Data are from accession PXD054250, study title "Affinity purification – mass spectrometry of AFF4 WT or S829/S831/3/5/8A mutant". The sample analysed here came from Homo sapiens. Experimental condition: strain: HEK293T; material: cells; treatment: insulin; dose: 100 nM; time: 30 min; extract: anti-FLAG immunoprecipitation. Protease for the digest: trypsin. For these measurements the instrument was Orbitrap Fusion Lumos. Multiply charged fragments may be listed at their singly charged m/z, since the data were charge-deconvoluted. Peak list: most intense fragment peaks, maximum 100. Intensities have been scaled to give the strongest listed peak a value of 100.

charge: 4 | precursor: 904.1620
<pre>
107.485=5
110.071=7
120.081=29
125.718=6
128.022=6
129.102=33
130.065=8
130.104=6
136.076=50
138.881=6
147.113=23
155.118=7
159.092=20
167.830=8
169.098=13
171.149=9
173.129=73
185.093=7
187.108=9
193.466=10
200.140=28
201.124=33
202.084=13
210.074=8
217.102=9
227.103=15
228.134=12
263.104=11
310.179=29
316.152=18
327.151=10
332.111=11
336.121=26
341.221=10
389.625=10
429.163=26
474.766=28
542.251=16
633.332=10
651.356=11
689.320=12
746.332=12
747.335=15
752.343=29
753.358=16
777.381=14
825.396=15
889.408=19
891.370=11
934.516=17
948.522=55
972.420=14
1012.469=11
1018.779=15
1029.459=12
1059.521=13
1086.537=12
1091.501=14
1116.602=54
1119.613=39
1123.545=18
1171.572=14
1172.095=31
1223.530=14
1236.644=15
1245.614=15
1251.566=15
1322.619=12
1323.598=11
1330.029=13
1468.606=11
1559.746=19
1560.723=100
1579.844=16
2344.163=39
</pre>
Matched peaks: 147.113 is y1 +K | 310.179 is y2 +Y | 752.343 is y6 | 889.408 is y7 +H | 1560.723 is y14 | 1123.545 is y20^2+ | 1172.095 is y21^2+ +P | 1245.614 is y22^2+ +F | 201.124 is b2 +SI | 316.152 is b3 +D | 129.102 is y1-18 | 173.129 is a2 | 332.111 is internal DDT | 429.163 is internal PESD | 542.251 is internal PESDI | 110.071 is immonium H | 120.081 is immonium F | 136.076 is immonium Y | 130.104 is y1-18 iso1
Best match: SIDDTSNFDEFPESDILKPTVATSN[Deamidated]HPETDYK
Assignment confidence: moderate